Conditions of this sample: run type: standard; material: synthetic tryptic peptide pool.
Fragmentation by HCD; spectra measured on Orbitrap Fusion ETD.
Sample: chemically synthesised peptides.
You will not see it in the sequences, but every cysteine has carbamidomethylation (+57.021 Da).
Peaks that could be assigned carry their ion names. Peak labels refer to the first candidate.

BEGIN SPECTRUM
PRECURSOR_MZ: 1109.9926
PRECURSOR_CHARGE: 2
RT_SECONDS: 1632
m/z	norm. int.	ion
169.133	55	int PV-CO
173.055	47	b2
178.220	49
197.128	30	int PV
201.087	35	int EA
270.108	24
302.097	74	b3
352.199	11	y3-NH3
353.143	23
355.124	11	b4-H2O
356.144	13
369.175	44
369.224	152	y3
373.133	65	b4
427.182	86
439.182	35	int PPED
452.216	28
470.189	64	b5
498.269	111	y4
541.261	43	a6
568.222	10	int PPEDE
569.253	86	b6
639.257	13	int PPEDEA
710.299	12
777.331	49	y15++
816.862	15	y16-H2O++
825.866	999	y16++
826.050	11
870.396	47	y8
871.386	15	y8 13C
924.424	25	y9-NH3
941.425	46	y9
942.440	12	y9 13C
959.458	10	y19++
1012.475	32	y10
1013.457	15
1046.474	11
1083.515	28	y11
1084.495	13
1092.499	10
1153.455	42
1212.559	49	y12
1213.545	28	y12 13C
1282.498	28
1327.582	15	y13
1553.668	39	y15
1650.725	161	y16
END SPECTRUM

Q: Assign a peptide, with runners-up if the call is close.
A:
1. GDEAPVPPEDEAAAGAEDEPPR, probability 0.99

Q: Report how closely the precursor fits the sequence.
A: Theoretical m/z 1109.9904; mass error +2.0 ppm.

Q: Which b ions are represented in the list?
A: b2, b3, b4, b5 and b6.

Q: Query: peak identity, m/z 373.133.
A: m/z 373.133 is due to b4, that is, the first 4 residues (GDEA), charge 1+.